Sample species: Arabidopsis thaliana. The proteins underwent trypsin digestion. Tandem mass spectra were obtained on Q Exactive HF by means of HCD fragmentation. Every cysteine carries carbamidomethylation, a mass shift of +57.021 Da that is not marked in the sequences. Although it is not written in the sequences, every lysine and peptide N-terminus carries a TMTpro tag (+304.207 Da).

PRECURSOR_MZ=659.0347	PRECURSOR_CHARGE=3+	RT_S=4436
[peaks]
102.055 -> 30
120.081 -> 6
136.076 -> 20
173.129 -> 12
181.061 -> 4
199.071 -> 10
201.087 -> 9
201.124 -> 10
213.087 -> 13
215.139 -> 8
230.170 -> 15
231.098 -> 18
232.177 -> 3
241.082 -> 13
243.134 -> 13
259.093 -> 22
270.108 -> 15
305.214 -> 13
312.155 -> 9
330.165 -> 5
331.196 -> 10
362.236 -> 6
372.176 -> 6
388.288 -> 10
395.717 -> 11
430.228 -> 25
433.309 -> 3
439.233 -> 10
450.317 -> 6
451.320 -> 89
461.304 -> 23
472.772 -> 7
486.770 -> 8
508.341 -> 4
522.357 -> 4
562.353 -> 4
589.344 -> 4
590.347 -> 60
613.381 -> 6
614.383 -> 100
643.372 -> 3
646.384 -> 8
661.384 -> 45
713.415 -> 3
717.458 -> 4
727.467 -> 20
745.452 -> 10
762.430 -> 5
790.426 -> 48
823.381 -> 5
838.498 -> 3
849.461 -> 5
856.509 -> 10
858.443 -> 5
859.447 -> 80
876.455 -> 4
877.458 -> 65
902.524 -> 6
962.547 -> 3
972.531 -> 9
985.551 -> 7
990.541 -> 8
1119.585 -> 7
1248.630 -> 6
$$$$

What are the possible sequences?
GVEAESIEELYK
Confidence: high

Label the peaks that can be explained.
immonium E: 102.055
immonium Y: 136.076
int(SI-28): 173.129
int(EA): 201.087
int(SI): 201.124
int(IE-28): 215.139
int(EE-28): 231.098
int(EE-18): 241.082
int(IE): 243.134
int(EE): 259.093
whole tag: 305.214
int(ESI-18): 312.155
int(ESI): 330.165
b1: 362.236
int(IEE): 372.176
a2: 433.309
y1: 451.320
b2: 461.304
a3: 562.353
b3: 590.347
y2: 614.383
b4-18: 643.372
b4: 661.384
y3: 727.467
a5: 762.430
b5: 790.426
y4-18: 838.498
a6: 849.461
y4: 856.509
b6-18: 859.447
b6: 877.458
a7: 962.547
b7-18: 972.531
y5: 985.551
b7: 990.541
b8: 1119.585
b9: 1248.630

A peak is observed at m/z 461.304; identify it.
m/z 461.304 is identified as b2, representing the first 2 residues (GV), charge 1+.

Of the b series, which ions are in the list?
b1, b2, b3, b4, b5, b6, b7, b8 and b9.

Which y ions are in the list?
y1, y2, y3, y4 and y5.

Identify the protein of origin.
Large ribosomal subunit protein uL18z (RPL5A, Q8LBI1), residues 229 to 240 (not unique: other genes encoding it, 4).